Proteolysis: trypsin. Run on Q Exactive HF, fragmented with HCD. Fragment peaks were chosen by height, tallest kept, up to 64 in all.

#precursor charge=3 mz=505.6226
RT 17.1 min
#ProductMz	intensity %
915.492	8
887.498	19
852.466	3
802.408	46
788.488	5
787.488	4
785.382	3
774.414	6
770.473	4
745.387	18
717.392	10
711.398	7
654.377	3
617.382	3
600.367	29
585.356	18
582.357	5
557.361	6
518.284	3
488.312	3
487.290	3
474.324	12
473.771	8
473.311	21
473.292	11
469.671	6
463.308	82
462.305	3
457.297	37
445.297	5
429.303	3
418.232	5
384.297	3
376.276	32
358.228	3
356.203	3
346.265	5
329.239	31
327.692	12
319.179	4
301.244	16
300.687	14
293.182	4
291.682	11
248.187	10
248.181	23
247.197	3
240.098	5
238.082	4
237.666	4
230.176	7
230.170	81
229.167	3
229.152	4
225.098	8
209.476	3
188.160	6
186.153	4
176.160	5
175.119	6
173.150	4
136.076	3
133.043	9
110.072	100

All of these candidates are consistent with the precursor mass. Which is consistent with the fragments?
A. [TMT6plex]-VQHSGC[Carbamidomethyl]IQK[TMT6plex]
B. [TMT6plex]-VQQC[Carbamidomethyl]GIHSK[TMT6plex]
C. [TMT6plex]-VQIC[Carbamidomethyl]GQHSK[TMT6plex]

The answer is B, [TMT6plex]-VQQC[Carbamidomethyl]GIHSK[TMT6plex].

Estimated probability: 99%
Ions assigned: 110.072 [immonium H]; 463.308 [y2]; 230.170 [intact tag]; 802.408 [b5]; 457.297 [b2]; 376.276 [y1]; 329.239 [b1]; 600.367 [y3]; 887.498 [a6]; 745.387 [b4]; 585.356 [b3]; 301.244 [a1]; 300.687 [y3^2]; 291.682 [y3-H2O^2]; 717.392 [a4]; 133.043 [immonium C(cam)]; 915.492 [b6]; 225.098 [int(HS)]; 557.361 [a3]; 774.414 [a5]; 445.297 [y2-H2O]; 582.357 [y3-H2O]; 770.473 [y5]; 429.303 [a2]; 785.382 [b5-NH3]